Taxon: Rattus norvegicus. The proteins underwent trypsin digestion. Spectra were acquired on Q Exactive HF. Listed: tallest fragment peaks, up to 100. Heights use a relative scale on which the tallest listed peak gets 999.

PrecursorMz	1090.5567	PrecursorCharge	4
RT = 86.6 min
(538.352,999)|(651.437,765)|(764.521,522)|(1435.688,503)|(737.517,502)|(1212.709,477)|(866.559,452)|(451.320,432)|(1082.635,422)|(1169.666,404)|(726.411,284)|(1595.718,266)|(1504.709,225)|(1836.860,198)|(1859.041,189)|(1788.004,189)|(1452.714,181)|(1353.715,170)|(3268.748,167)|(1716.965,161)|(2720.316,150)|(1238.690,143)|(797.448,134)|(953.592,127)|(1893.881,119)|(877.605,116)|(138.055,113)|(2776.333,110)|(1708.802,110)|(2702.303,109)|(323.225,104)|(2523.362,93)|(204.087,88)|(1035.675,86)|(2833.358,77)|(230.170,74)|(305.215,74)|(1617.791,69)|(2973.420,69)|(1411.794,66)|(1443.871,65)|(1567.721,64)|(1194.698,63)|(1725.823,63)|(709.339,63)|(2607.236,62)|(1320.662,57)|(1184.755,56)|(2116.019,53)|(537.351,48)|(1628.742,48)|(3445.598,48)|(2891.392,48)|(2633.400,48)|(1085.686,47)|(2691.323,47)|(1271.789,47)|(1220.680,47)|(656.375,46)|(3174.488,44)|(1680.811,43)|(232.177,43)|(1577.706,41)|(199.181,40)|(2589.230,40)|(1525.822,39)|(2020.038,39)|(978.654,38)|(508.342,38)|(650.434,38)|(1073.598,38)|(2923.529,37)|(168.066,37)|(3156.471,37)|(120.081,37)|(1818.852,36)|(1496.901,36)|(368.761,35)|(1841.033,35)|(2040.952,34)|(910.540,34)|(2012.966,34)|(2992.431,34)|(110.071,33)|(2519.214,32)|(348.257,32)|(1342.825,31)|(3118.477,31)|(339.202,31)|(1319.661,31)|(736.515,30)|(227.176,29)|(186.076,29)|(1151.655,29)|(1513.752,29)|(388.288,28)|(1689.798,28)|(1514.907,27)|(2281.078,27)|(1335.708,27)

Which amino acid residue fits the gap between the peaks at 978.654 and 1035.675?
The observed gap, 57.021, agrees with the residue mass of glycine (G), 57.021.

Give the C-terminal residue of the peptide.
The residue is lysine (K).

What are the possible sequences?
{"(tmtpro)-K(tmtpro)ESESC(triox)DC(cam)LQGFQLTHSLGGGTGSGMGTLLISK(tmtpro)": 0.90}

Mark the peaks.
110.071: Imm-H
120.081: Imm-F
199.181: internal-LL-CO
227.176: internal-LL
305.215: intact tag
451.320: y1
538.352: y2
651.437: y3
709.339: b7-H2O 2+
726.411: y12-NH3 2+
737.517: b1
764.521: y4
866.559: b2
877.605: y5
953.592: b3
978.654: y6
1035.675: y7
1082.635: b4
1151.655: b5-H2O
1169.666: b5
1320.662: b6
1435.688: b7
1567.721: a8
1577.706: b8-H2O
1595.718: b8
1680.811: a9
1708.802: b9
1818.852: b10-H2O
1836.860: b10
1893.881: b11
2012.966: a12
2040.952: b12
2523.362: y23
2589.230: b17-H2O
2607.236: b17
2633.400: y24-H2O
2702.303: b18-H2O
2720.316: b18
2891.392: b21
2992.431: b22
3118.477: b24-H2O

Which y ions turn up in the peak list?
y1, y2, y3, y4, y5, y6, y7 and y23.

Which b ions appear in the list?
b1, b2, b3, b4, b5, b6, b7, b8, b9, b10, b11, b12, b17, b18, b21 and b22.

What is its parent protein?
Tubulin beta-2A chain (Tubb2a, P85108), residues 122 to 154 (other genes whose proteins hold it: 2).